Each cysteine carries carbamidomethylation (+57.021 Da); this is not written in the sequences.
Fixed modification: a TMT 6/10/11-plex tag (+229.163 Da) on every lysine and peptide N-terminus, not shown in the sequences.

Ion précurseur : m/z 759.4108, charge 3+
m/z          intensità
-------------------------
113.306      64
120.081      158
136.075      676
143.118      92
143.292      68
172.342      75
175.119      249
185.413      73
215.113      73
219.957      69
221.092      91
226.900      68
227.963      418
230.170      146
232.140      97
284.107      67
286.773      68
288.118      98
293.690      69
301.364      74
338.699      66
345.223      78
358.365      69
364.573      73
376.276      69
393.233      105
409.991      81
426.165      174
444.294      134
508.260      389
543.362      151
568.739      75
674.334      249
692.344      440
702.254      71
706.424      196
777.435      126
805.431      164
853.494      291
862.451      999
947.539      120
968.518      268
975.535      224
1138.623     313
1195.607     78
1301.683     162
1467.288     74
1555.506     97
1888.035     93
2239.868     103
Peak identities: 175.119: y1 +R, 232.140: y2 +G, 345.223: y3 +L, 444.294: y4 +V, 543.362: y5 +V, 706.424: y6 +Y, 853.494: y7 +F, 968.518: y8 +D, 1138.623: y10 +GL, 1301.683: y11 +Y, 393.233: b1 +Y, 508.260: b2 +D, 692.344: b4 +PS, 805.431: b5 +I, 862.451: b6 +G, 975.535: b7 +I, 215.113: y2-NH3, 674.334: b4-H2O, 777.435: a5, 947.539: a7, 221.092: int YG, 426.165: int DFY, 120.081: immonium F, 136.075: immonium Y, 230.170: whole tag
Best hit: YDPSIGIYGLDFYVVLGR (prob. 0.99)
Modifications: only the fixed ones
Chemical formula: C106[13C]4H163N22[15N]O29
Theoretical neutral mass: 2275.2092 Da
Mass error: +0.6 ppm
Backbone bonds with an ion: 15 of 17
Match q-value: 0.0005
Source protein: Large ribosomal subunit protein uL5 (RpL11, P46222)
Residues: 124-141
Organism: Drosophila melanogaster

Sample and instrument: The material is from Drosophila melanogaster. The digesting enzyme was trypsin. Mass spectrometer: Orbitrap Fusion. Fragmentation method: HCD.